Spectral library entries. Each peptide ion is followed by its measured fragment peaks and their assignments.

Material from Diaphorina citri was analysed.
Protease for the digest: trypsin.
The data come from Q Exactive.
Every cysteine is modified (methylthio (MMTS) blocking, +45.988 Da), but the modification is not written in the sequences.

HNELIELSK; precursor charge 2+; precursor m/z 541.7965
84.045:7 imm(E-H2O)
84.081:32 imm(K-NH3)
86.097:45 imm(L/I)
88.040:5
102.055:7 imm(E)
110.071:100 imm(H)
120.081:11
129.102:36 y1-H2O
130.086:28 y1-NH3
136.076:10
143.118:5
145.097:6
147.113:34 y1
171.113:7
171.149:5
175.119:6
207.086:5
216.134:9 y2-H2O
225.098:6
234.145:23 y2
235.082:8 b2-NH3
243.134:6 internal EL
244.092:9 internal NE
244.165:4
252.109:15 b2
253.092:16
324.130:9
347.229:6 y3
357.175:5 internal NEL
363.143:6 b3-H2O
381.153:5 b3
494.234:8 b4
589.358:4 y5
607.317:4 b5
726.377:4
736.362:9 b6
789.573:4
849.460:3
912.502:4
945.525:5 y8
Estimated confidence: very high

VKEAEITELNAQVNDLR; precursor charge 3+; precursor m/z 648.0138
136.076:13
138.055:9
147.113:8
158.092:10 y1-NH3
175.119:25 y1
186.087:12 internal NA
197.128:15 internal IT-H2O
200.103:9 internal AQ
215.139:10 internal IT
228.134:9 internal LN
228.171:9 b2
231.097:14 internal TE
250.118:26
288.203:100 y2
299.172:7 internal LNA
326.170:8
330.129:9 internal EAE
357.214:8 b3
403.230:8 y3
404.247:10
458.224:9 internal KEAE
474.249:10
517.274:43 y4
557.294:11 b5
616.338:86 y5
670.377:15 b6
703.369:9
727.376:17 y6-NH3
744.400:38 y6
771.426:8 b7
776.919:11
815.438:35 y7
873.470:15
882.461:7 b8-H2O
895.426:8
900.468:29 b8
912.454:9 y8-NH3
929.479:33 y8
1013.544:9 b9
1020.534:20
Estimated confidence: very high

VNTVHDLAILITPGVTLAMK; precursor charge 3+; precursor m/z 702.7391
147.113:32 y1
155.081:22 internal PG
159.091:57
170.060:13
175.119:15
199.180:83 internal IL-CO
201.123:21 internal TV
215.139:43 internal IT
227.175:35 internal IL
254.149:25 internal PGV
316.129:15
337.186:15
391.238:15
408.736:48 y8++
539.316:19 internal PGVTLA
563.323:17 y5
580.799:21
621.348:15
646.364:13
652.304:24
666.319:15 b6
708.357:15
708.842:16
719.411:26 y7
759.439:16
779.399:19 b7
816.465:100 y8
850.440:77 b8
861.483:21
862.490:22
864.468:15
917.519:41 y9
919.513:13
963.525:89 b9
991.536:29
1034.465:13
1076.607:44 b10
1161.624:24
1176.604:25
1177.615:52
Estimated confidence: very high

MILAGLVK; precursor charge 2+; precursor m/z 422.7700
60.187:5
70.066:7
70.814:6
72.081:9 imm(V)
84.311:7
86.097:41 imm(L/I)
98.726:6
104.053:46 imm(M)
137.052:6
147.112:10 y1
172.115:48
208.989:6
217.137:100 a2
237.572:6
242.149:22 internal LAG
245.131:18 b2
246.179:8 y2
272.863:6
327.239:13
341.221:7
358.569:6
487.325:10 y5
489.174:7
600.408:20 y6
667.473:7
Estimated confidence: high